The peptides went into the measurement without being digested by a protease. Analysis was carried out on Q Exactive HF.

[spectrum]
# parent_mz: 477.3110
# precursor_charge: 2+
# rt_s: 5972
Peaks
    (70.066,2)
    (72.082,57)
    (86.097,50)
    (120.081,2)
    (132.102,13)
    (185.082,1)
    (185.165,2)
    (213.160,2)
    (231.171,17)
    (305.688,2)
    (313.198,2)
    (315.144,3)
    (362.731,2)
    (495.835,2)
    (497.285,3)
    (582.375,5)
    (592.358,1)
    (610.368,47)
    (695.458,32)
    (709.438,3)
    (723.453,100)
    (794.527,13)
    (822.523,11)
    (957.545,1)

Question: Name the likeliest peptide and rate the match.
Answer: GRVPSLLVL [99%]

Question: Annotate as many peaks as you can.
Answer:
m/z 70.066: immonium P
m/z 72.082: immonium V
m/z 86.097: immonium L/I
m/z 132.102: y1
m/z 213.160: y2-H2O
m/z 231.171: y2
m/z 305.688: b6++
m/z 313.198: b3
m/z 497.285: b5
m/z 582.375: a6
m/z 592.358: b6-H2O
m/z 610.368: b6
m/z 695.458: a7
m/z 723.453: b7
m/z 794.527: a8
m/z 822.523: b8

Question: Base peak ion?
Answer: Peak at m/z 723.453, assigned b7: the first 7 residues (GRVPSLL), charge 1+.

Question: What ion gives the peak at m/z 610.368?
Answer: m/z 610.368 represents b6, namely the first 6 residues (GRVPSL), charge 1+.

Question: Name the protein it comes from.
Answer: Peptidyl-glycine alpha-amidating monooxygenase (PAM, P19021), residues 3 to 11.